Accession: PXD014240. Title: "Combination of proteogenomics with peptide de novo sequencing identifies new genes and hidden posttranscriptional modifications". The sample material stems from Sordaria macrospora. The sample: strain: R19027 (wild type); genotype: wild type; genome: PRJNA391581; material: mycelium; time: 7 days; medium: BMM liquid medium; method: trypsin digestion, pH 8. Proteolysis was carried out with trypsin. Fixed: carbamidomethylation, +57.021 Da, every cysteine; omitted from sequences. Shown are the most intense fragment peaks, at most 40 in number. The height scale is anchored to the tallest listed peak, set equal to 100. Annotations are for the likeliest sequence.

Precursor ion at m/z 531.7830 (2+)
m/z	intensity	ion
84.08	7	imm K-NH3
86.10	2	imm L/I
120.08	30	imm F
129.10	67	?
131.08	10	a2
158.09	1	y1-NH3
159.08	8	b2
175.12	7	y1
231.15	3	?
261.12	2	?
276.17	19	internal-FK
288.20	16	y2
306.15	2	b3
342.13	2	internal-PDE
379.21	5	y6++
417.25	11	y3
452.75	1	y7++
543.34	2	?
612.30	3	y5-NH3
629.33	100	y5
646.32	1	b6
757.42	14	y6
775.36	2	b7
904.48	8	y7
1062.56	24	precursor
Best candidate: SAFKPDELR, very strong
PTMs: none; Formula: C47H75N13O15; Backbone bonds with an ion: 6 of 8; Organism: Sordaria macrospora; Order taken from the database: S1-A2, P5-D6